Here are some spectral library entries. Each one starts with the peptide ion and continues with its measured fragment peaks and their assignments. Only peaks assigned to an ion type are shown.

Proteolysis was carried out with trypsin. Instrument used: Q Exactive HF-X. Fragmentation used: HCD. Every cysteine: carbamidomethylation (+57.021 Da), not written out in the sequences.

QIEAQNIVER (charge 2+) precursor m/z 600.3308
101.0727 6 a(1)
102.0567 14 imm E
175.1213 19 y(1)
183.0788 4 internal EA-H2O
200.1056 5 internal AQ
201.0900 5 internal EA
214.1579 47 a(2)
224.1422 15 b(2)-H2O
225.1261 19 b(2)-NH3
242.1531 13 b(2)
304.1655 16 y(2)
314.1497 2 internal AQN
353.1864 10 b(3)-H2O
354.1703 23 b(3)-NH3
370.7119 3 y(6)-H2O++
371.1971 4 b(3)
379.7146 2 y(6)++
403.2353 29 y(3)
424.2255 4 b(4)-H2O
425.2127 7 b(4)-NH3
442.2344 2 b(4)
516.3208 13 y(4)
552.2823 2 b(5)-H2O
553.2740 2 b(5)-NH3
591.3253 100 parent-H2O++
613.3391 3 y(5)-NH3
630.3651 34 y(5)
666.3281 2 b(6)-H2O
740.4174 2 y(6)-H2O
741.4017 8 y(6)-NH3
758.4257 26 y(6)
780.3950 4 b(7)-NH3
812.4372 3 y(7)-NH3
829.4633 39 y(7)
940.4971 7 y(8)-H2O
958.5075 73 y(8)
1007.5264 2 b(9)-H2O
1071.5878 4 y(9)
How sure: 0.99

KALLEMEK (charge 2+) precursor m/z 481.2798
101.1090 6 a(1)
102.0570 6 imm E
104.0544 4 imm M
129.1042 100 y(1)-H2O
130.0883 19 y(1)-NH3
147.1150 35 y(1)
182.1317 4 b(2)-H2O
183.1157 11 b(2)-NH3
199.1834 12 internal LL-CO
200.1421 10 b(2)
227.1781 4 internal LL
243.1372 4 internal LE
258.1484 9 y(2)-H2O
261.0932 3 internal EM
276.1595 7 y(2)
295.2165 4 b(3)-H2O
296.2005 5 b(3)-NH3
313.2275 4 b(3)
356.2223 5 internal LLE
407.2018 17 y(3)
427.2607 5 internal ALLE
472.2716 3 parent-H2O++
472.7669 29 parent-NH3++
503.2246 3 internal LEME
536.2452 13 y(4)
538.3283 3 b(5)-NH3
555.3544 4 b(5)
649.3298 17 y(5)
686.4052 6 b(6)
762.4163 40 y(6)
815.4406 6 b(7)
833.4551 57 y(7)
How sure: 0.99

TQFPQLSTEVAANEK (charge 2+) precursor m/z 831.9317
101.0725 3 imm Q
120.0822 4 imm F
129.1041 3 y(1)-H2O
130.0880 2 y(1)-NH3
147.1149 4 y(1)
186.0904 2 internal AN
198.1266 2 internal PQ-CO
202.1213 3 a(2)
212.1061 3 b(2)-H2O
213.0892 2 b(2)-NH3
217.1357 2 internal FP-CO
226.1217 15 internal PQ
230.1167 100 b(2)
245.1315 2 internal FP
258.1487 3 y(2)-H2O
276.1597 6 y(2)
339.2074 8 internal PQL
359.1751 2 b(3)-H2O
360.1570 2 b(3)-NH3
373.1888 4 internal QFP
377.1867 22 b(3)
390.2038 4 y(3)
426.2423 2 internal PQLS
461.2412 4 y(4)
486.2778 2 internal FPQL
532.2794 6 y(5)
631.3480 4 y(6)
635.3297 3 y(12)-NH3++
635.8264 3 y(12)-NH3++ iso1
643.8416 19 y(12)++
644.3394 23 y(12)++ iso1
715.3890 2 b(6)
717.3786 13 y(13)++
717.8746 17 y(13)++ iso1
760.3933 3 y(7)
861.4443 5 y(8)
948.4750 14 y(9)
1061.5613 9 y(10)
1172.5959 2 y(11)-NH3
1189.6205 3 y(11)
1269.6531 3 y(12)-NH3
1286.6765 28 y(12)
1287.6691 34 y(12) iso1
1433.7488 7 y(13)
1434.7424 9 y(13) iso1
How sure: 0.99